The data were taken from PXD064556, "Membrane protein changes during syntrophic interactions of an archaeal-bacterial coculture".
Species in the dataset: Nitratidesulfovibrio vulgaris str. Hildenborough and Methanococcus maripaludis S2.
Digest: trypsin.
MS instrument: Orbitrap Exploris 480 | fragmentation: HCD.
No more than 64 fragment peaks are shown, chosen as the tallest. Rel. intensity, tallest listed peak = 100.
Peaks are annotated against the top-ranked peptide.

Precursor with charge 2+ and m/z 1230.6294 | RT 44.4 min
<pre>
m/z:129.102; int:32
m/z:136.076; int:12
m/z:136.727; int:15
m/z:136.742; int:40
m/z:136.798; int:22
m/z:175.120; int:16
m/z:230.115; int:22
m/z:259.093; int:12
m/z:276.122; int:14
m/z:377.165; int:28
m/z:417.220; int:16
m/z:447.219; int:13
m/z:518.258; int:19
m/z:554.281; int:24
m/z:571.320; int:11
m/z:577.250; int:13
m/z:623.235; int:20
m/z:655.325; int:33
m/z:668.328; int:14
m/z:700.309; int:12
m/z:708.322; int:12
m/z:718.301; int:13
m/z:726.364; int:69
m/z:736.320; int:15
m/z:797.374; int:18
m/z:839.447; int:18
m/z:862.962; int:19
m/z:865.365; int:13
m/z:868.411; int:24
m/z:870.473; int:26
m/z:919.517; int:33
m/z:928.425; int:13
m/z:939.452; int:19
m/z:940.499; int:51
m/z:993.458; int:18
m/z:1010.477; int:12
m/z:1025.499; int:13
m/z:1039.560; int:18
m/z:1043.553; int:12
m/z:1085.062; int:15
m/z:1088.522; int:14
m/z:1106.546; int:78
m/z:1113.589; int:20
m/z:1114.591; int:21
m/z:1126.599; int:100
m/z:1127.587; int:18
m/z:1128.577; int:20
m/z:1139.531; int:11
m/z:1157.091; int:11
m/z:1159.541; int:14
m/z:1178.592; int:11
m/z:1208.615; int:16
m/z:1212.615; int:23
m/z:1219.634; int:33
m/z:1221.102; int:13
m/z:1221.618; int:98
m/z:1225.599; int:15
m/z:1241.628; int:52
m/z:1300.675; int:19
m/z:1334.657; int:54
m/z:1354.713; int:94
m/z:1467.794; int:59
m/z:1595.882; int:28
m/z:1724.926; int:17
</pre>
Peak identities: y1 +R at 175.12, y3 +NQ at 417.22, y4 +H at 554.28, y5 +T at 655.33, y6 +A at 726.36, y7 +I at 839.45, y8 +T at 940.50, y9 +V at 1039.56, y10 +S at 1126.60, y11 +D at 1241.63, y12 +L at 1354.71, y13 +I at 1467.79, y14 +K at 1595.88, y15 +E at 1724.93, y15++ at 862.96, y16++ +I at 919.52, y19++ +SED at 1085.06, y20++ +S at 1128.58, b6 at 623.24, b7 +I at 736.32, b8 +E at 865.37, b9 +K at 993.46, b10 +I at 1106.55, b11 +L at 1219.63, b12 +D at 1334.66, b7-H2O at 718.30, b10-H2O at 1088.52, a7 at 708.32, prec-H2O++ at 1221.62
Top hit: GFSSEDIEKILDSVTIATHNQR (99%)
PTMs: none | Theoretical neutral mass: 2459.2292 Da | Share of listed intensity explained: 63% | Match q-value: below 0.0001 | Protein's organism: Methanococcus maripaludis | Precursor neutral mass: 2459.244 Da